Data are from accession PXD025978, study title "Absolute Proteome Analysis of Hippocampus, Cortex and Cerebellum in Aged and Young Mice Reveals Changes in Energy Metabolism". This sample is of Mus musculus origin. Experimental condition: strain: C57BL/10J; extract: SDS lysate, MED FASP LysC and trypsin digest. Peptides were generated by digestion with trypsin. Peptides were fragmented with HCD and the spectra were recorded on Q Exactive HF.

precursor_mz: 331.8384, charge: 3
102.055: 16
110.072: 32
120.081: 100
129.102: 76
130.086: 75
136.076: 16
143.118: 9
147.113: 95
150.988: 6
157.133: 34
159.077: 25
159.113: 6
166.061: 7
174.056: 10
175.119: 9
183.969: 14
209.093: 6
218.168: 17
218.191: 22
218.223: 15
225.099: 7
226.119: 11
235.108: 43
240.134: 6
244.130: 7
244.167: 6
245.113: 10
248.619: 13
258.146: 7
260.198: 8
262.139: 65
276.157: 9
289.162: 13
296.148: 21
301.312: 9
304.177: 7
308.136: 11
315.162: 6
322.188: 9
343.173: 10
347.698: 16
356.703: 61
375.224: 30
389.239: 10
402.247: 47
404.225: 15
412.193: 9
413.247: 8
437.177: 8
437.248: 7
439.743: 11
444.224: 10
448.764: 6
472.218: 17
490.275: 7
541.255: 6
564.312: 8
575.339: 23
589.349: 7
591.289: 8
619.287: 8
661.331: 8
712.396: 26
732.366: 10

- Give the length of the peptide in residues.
  It has 8 residues.

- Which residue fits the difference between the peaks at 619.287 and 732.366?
  The gap amounts to 113.079; the matching residue is leucine or isoleucine (L/I) at residue mass 113.084.

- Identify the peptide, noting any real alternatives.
  DAREFLDK
Reliability: 99%

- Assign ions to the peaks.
  immonium E (102.055), immonium F (120.081), y(1)-H2O (129.102), y(1)-NH3 (130.086), y(1) (147.113), a(2) (159.077), y(2)-H2O (244.130), y(2)-NH3 (245.113), y(2) (262.139), b(3) (343.173), y(3) (375.224), y(6)++ (404.225), y(7)++ (439.743), a(4) (444.224), b(4) (472.218), a(5) (591.289), b(5) (619.287), b(6) (732.366)

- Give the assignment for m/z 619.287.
  The peak at m/z 619.287 belongs to b(5), i.e. the first 5 residues (DAREF), charge 1+.